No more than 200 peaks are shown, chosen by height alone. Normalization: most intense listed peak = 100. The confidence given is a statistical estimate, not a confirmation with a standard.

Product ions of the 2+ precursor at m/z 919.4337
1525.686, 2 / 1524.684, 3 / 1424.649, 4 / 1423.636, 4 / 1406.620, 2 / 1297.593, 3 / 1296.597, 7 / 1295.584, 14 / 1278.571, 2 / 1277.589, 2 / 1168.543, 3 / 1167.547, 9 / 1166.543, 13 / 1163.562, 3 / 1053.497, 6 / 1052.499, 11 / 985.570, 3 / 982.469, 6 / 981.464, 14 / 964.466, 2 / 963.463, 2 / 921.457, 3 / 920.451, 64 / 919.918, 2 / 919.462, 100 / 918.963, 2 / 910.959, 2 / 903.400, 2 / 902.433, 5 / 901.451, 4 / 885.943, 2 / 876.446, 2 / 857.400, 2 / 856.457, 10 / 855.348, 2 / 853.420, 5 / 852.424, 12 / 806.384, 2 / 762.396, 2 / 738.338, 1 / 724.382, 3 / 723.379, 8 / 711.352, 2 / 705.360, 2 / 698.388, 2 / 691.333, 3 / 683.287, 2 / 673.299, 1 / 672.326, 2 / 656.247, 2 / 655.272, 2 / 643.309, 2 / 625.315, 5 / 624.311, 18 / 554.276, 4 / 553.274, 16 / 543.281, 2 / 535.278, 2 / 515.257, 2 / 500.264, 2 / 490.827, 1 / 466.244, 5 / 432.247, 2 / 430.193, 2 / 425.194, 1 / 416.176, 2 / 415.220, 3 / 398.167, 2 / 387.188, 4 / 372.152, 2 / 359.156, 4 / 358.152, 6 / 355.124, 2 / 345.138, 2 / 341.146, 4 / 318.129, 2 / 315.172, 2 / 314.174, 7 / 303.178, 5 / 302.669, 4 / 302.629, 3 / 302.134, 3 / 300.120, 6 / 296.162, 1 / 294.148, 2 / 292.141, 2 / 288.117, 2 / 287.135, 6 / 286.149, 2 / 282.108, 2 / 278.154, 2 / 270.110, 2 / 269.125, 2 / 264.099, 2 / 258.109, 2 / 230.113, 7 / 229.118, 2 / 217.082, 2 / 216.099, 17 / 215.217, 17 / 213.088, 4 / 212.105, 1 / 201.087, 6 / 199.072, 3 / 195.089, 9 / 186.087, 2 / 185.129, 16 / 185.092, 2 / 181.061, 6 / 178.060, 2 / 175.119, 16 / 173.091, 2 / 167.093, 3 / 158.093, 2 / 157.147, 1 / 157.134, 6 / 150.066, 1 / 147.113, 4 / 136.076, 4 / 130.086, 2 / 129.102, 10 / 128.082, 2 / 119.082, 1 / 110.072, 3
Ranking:
1) IAETQENAEEVASYQR: 99%
Modifications: none | Formula: C76H120N22O31 | Mass error: +2.1 ppm | Protein match: 68 kDa protein HP68 (LOC100822584, I1IL98) | Order taken from the database: I1-A2
Annotated peaks: 175.119 y1 | 303.178 y2 | 466.244 y3 | 553.274 y4 | 624.311 y5 | 723.379 y6 | 852.424 y7 | 981.464 y8 | 1052.499 y9 | 1166.543 y10 | 1295.584 y11 | 1423.636 y12 | 1524.684 y13 | 185.129 b2 | 314.174 b3 | 415.220 b4 | 543.281 b5 | 672.326 b6 | 857.400 b8 | 158.093 y1-NH3 | 286.149 y2-NH3 | 705.360 y6-H2O | 963.463 y8-H2O | 1277.589 y11-H2O | 1278.571 y11-NH3 | 1406.620 y12-NH3 | 296.162 b3-H2O | 157.134 a2 | 173.091 internal AE-CO | 186.087 internal NA | 201.087 internal AE | 212.105 internal TQ-H2O | 229.118 internal EV | 230.113 internal TQ | 258.109 internal QE | 302.134 internal AET | 341.146 internal ETQ-H2O | 359.156 internal ETQ | 372.152 internal QEN | 387.188 internal EVAS | 430.193 internal AETQ | 136.076 immonium Y | 554.276 y4 M+1 | 625.315 y5 M+1 | 724.382 y6 M+1 | 853.420 y7 M+1 | 982.469 y8 M+1 | 1053.497 y9 M+1 | 1167.547 y10 M+1 | 1168.543 y10 M+2 | 1296.597 y11 M+1 | 1297.593 y11 M+2 | 1424.649 y12 M+1 | 1525.686 y13 M+1

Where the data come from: Sample species: Brachypodium distachyon. The sample: material: leaf; health: healthy; extract: co-immunoprecipitation eluate, in-gel trypsin digest. Protease for the digest: trypsin. Instrument: Q Exactive HF (fragmentation by HCD).